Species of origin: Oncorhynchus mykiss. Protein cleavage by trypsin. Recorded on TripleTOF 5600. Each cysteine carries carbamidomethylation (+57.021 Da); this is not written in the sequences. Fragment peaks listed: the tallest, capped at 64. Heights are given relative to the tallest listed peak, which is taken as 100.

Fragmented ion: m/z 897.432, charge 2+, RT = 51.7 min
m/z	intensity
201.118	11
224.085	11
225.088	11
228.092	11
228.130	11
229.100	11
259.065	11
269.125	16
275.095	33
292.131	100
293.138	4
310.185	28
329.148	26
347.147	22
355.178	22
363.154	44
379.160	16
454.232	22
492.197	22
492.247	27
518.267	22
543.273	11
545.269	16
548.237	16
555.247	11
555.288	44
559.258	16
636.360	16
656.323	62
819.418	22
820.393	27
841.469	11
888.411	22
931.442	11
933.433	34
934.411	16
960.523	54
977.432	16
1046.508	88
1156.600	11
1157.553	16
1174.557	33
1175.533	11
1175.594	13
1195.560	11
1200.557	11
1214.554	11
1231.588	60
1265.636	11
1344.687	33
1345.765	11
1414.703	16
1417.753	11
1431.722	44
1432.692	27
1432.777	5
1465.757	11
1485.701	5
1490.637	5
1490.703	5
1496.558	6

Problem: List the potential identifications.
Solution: YQASLGQLNYTTGSYK (90%)

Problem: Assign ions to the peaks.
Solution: 292.131 -> b2 | 1046.508 -> y9 | 656.323 -> y6 | 1231.588 -> y11 | 555.288 -> y5 | 1431.722 -> y13 | 933.433 -> y8 | 1174.557 -> y10 | 1344.687 -> y12 | 492.247 -> internal LNYT | 454.232 -> y4 | 379.160 -> internal NYT | 545.269 -> b5-H2O | 1157.553 -> y10-NH3 | 1414.703 -> y13-NH3 | 1214.554 -> y11-NH3 | 1485.701 -> y14-NH3

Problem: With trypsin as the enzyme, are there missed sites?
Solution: None present.

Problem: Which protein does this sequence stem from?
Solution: Alpha-galactosidase (LOC110529695, A0A060X3E5), residues 353 to 368.

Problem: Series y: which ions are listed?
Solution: y4, y5, y6, y8, y9, y10, y11, y12 and y13.

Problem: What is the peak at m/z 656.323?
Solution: The ion y6 accounts for m/z 656.323: the last 6 residues (TTGSYK), charge 1+.